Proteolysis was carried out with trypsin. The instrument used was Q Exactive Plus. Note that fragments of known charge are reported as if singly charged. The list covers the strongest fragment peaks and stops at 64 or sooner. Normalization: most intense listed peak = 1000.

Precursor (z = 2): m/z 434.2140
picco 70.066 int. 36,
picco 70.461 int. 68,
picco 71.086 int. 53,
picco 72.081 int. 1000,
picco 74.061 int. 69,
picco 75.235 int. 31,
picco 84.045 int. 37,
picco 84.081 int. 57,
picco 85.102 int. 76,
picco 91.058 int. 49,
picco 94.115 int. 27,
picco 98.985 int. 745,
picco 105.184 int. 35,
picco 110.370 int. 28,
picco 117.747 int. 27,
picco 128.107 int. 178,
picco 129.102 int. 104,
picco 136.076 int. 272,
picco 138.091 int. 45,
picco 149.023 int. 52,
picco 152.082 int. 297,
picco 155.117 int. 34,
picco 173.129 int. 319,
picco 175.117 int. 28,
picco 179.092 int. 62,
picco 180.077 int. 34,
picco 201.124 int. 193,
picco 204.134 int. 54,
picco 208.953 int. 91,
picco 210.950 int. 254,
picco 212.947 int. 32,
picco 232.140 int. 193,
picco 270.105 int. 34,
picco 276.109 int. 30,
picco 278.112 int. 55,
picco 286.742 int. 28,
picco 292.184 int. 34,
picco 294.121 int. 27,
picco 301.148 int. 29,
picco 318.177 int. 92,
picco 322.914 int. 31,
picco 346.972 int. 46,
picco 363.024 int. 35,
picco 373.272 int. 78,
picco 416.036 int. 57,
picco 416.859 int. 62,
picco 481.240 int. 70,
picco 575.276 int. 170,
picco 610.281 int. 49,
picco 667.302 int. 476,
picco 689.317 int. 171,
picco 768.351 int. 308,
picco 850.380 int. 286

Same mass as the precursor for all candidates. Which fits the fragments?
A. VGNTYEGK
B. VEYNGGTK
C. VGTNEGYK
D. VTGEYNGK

D: VTGEYNGK. Matched b and y ions by option: 2 for A, 1 for B, 2 for C and 7 for D.

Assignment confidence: 0.99
Fragment assignments: 72.081 [imm(V)], 667.302 [y6], 173.129 [a2], 768.351 [y7], 136.076 [imm(Y)], 201.124 [b2], 129.102 [y1-18], 318.177 [y3], 481.240 [y4], 74.061 [imm(T)], 84.081 [imm(K-17)], 278.112 [int(YN)], 204.134 [y2], 610.281 [y5], 84.045 [imm(E-18)], 301.148 [y3-17]